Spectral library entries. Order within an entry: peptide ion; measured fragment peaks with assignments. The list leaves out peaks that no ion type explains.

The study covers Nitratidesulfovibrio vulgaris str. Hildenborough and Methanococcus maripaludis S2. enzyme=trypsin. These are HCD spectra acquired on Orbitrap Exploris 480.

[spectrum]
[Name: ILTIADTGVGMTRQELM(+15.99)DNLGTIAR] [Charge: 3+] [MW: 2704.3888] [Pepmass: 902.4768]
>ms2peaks
175.12 (64) (y1)
185.13 (40) (internal IA)
187.14 (272) (internal LT-CO)
197.13 (37) (internal LT-H2O)
199.18 (450) (a2)
215.14 (157) (internal LT)
227.18 (350) (b2)
286.18 (41) (internal TIA)
310.21 (314) (b3-H2O)
328.22 (316) (b3)
399.26 (97) (internal LTIA)
401.21 (53) (internal TIAD)
413.31 (33) (a4)
423.30 (116) (b4-H2O)
441.31 (26) (b4)
494.34 (31) (b5-H2O)
517.31 (67) (y5)
744.44 (185) (y7)
785.42 (35) (y14-CH4SO²⁺)
817.42 (78) (y14²⁺)
879.46 (109) (y16-CH4SO²⁺)
882.94 (61) (y15²⁺)
896.47 (98) (prec-H2O³⁺)
911.46 (352) (y16²⁺)
957.50 (120) (y18-CH4SO²⁺)
960.99 (121) (y17²⁺)
989.50 (359) (y18²⁺)
1006.51 (29) (y9)
1008.02 (186) (y19-CH4SO²⁺)
1031.52 (50) (y19-NH3²⁺)
1040.03 (425) (y19²⁺)
1088.53 (55) (y20-H2O²⁺)
1097.54 (587) (y20²⁺)
1101.06 (389) (y21-CH4SO²⁺)
1119.58 (38) (y10)
1124.06 (90) (y21-H2O²⁺)
1133.06 (999) (y21²⁺)
1157.60 (113) (y22-CH4SO²⁺)
1180.60 (56) (y22-H2O²⁺)
1189.60 (308) (y22²⁺)
1208.12 (281) (y23-CH4SO²⁺)
1231.13 (102) (y23-H2O²⁺)
1240.13 (708) (y23²⁺)
1296.66 (58) (y24²⁺)
Reliability: almost certain, 99%

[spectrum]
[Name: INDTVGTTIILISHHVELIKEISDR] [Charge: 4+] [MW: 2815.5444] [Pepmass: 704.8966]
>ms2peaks
102.06 (60) (imm E)
110.07 (55) (imm H)
173.13 (158) (internal TV-CO)
175.12 (173) (y1)
183.11 (150) (internal TV-H2O)
187.14 (58) (internal TI-CO)
189.09 (100) (internal DT-CO)
200.14 (106) (a2)
201.12 (129) (internal TV)
211.11 (131) (b2-NH3)
215.14 (82) (internal TI)
217.08 (143) (internal DT)
228.13 (321) (b2)
230.08 (327) (internal ND)
258.14 (51) (internal KE)
313.11 (149) (internal NDT-H2O)
331.12 (145) (internal NDT)
343.16 (206) (b3)
373.21 (82) (internal GTTI)
426.20 (131) (b4-H2O)
427.19 (91) (b4-NH3)
444.21 (114) (b4)
490.26 (121) (y4)
619.31 (153) (y5)
669.88 (172) (y11²⁺)
738.40 (223) (y12²⁺)
739.76 (100) (y19³⁺)
747.40 (193) (y6)
758.77 (548) (y20³⁺)
781.92 (493) (y13²⁺)
791.80 (229) (y21³⁺)
825.47 (107) (y22³⁺)
838.46 (528) (y14²⁺)
860.49 (57) (y7)
863.82 (74) (y23³⁺)
864.15 (154) (y23³⁺+i)
895.01 (744) (y15²⁺)
951.55 (999) (y16²⁺)
973.56 (96) (y8)
1008.09 (310) (y17²⁺)
1058.62 (324) (y18²⁺)
1102.61 (110) (y9)
1109.14 (140) (y19²⁺)
1109.63 (215) (y19²⁺+i)
1128.64 (95) (y20-H2O²⁺)
1137.65 (774) (y20²⁺)
1187.18 (218) (y21²⁺)
1201.68 (110) (y10)
1237.71 (58) (y22²⁺)
1338.75 (89) (y11)
Reliability: almost certain, 99%

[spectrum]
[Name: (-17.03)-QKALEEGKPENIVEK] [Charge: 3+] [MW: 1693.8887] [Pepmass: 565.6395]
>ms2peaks
102.06 (25) (imm E)
129.10 (999) (y1-H2O)
130.09 (51) (y1-NH3)
147.11 (104) (y1)
222.12 (40) (b2-H2O)
240.14 (124) (b2)
258.15 (40) (y2-H2O)
276.16 (47) (y2)
293.16 (55) (b3-H2O)
311.17 (73) (b3)
375.23 (27) (y3)
396.26 (38) (a4)
414.73 (100) (y7²⁺)
424.26 (54) (b4)
507.29 (25) (y9²⁺)
553.30 (45) (b5)
571.81 (41) (y10²⁺)
602.36 (72) (y5)
636.33 (78) (y11²⁺)
682.34 (39) (b6)
692.87 (61) (y12²⁺)
728.39 (89) (y13²⁺)
731.40 (30) (y6)
739.37 (26) (b7)
828.45 (244) (y7)
867.46 (39) (b8)
Reliability: almost certain, 99%

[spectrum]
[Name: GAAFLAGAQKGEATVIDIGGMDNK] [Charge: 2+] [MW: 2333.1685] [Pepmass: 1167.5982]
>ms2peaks
120.08 (145) (imm F)
129.10 (392) (y1-H2O)
147.11 (119) (y1)
200.10 (253) (b3)
244.13 (83) (y2-NH3)
261.16 (715) (y2)
313.19 (73) (internal LAGA)
319.18 (191) (a4)
332.20 (68) (internal AFL)
347.17 (334) (b4)
359.16 (77) (y3-NH3)
361.12 (65) (internal MDN)
376.18 (255) (y3)
432.26 (200) (a5)
460.26 (264) (b5)
503.30 (130) (a6)
507.22 (119) (y4)
531.29 (228) (b6)
560.32 (70) (a7)
564.25 (239) (y5)
588.32 (149) (b7)
604.24 (88) (y6-NH3)
621.27 (999) (y6)
631.36 (73) (a8)
641.34 (94) (b8-H2O)
659.35 (215) (b8)
734.35 (795) (y7)
787.41 (163) (b9)
849.38 (549) (y8)
902.45 (95) (y18²⁺)
915.50 (88) (b10)
962.46 (345) (y9)
972.53 (72) (b11)
1061.53 (138) (y10)
1101.58 (150) (b12)
1102.57 (192) (b12+i)
1162.58 (252) (y11)
1172.61 (98) (b13)
1233.62 (141) (y12)
1234.62 (181) (y12+i)
1255.66 (81) (b14-H2O)
1372.74 (92) (b15)
1419.69 (306) (y14)
1420.69 (452) (y14+i)
1485.81 (110) (b16)
1547.80 (93) (y15)
1600.85 (137) (b17)
Reliability: almost certain, 99%